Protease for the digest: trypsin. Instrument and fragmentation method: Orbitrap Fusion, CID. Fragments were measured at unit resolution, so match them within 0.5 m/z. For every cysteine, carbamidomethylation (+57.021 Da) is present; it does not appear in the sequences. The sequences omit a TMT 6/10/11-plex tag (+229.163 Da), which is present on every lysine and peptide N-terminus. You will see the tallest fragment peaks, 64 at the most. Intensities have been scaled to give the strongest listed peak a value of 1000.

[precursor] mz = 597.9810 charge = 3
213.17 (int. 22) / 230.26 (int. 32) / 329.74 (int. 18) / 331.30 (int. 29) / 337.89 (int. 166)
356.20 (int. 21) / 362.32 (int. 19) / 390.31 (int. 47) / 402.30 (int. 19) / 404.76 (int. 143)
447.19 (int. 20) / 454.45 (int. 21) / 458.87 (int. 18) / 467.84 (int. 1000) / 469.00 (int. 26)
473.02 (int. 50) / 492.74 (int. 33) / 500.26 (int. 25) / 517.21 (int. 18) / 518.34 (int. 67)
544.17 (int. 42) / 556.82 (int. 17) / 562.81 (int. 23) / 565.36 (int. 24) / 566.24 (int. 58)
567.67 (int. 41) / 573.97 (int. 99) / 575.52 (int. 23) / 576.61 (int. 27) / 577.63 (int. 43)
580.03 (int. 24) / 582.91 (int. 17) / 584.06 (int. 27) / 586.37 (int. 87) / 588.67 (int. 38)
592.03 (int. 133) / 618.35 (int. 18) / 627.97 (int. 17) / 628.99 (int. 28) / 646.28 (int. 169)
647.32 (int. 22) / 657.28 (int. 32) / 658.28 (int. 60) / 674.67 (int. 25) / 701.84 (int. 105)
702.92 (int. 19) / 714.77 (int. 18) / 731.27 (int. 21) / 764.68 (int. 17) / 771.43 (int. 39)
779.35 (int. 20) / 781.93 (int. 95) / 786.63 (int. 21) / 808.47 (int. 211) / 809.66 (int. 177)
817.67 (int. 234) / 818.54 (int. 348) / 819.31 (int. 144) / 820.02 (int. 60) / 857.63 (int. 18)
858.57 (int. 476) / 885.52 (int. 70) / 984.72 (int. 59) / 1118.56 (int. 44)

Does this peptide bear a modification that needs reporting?
No modifications to list.

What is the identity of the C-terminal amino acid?
Arginine [R].

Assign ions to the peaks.
467.84 y6++, 858.57 b6, 646.28 b4, 337.89 y4++, 592.03 precursor-H2O+++, 701.84 y11++, 573.97 y8++, 586.37 b9-H2O++ or y3-NH3, 518.34 b3, 390.31 b1, 1118.56 b8, 500.26 b3-H2O, 647.32 b4 iso1, 786.63 y5-NH3

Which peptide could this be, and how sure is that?
- CGAQPDMEAAKR 0.99